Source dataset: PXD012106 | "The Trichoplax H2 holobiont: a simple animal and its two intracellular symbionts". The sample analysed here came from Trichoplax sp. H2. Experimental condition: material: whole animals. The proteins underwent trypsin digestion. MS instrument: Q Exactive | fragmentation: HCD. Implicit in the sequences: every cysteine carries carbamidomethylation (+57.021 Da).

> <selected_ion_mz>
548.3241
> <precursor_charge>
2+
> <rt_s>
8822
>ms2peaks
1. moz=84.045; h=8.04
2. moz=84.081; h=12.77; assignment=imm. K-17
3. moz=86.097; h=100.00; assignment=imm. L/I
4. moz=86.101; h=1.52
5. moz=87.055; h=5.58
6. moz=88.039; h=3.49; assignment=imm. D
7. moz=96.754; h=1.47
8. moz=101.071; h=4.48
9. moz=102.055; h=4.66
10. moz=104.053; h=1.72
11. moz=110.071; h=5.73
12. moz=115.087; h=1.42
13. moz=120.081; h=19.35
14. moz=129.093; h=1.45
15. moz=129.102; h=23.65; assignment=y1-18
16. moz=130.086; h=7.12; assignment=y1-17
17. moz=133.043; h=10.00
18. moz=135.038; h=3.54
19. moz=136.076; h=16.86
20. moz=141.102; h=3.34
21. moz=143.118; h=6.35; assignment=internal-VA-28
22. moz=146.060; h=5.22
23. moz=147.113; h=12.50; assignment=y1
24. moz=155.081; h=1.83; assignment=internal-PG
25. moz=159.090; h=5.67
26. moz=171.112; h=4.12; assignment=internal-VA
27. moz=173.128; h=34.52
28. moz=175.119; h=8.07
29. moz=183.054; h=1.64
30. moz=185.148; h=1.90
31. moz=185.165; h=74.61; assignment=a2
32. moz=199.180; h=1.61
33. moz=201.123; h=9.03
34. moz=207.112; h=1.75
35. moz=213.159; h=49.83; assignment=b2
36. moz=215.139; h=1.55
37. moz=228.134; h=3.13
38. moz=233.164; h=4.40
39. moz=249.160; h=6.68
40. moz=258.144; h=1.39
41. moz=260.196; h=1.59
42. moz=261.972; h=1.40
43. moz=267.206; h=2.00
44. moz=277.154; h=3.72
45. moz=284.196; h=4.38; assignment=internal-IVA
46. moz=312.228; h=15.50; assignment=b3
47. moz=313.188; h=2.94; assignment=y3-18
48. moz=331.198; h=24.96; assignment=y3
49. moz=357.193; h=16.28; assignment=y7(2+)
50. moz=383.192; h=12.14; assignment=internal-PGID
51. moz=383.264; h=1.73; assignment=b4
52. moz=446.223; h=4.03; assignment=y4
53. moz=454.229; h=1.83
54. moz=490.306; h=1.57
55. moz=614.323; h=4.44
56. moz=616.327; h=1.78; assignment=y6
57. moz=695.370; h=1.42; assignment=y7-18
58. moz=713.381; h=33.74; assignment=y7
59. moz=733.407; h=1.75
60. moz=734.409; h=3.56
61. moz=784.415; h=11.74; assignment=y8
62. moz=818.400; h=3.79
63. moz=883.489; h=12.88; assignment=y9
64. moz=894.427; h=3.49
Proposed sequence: VIVAPGIDPSK (0.99)
Mods: none
Formula: C50H86N12O15
Theoretical neutral mass: 1094.6336 Da
Precursor error: +0.1 ppm
Observed mass: 1094.634 Da
Order not shown by the fragments: V1-I2, G6-I7, P9-S10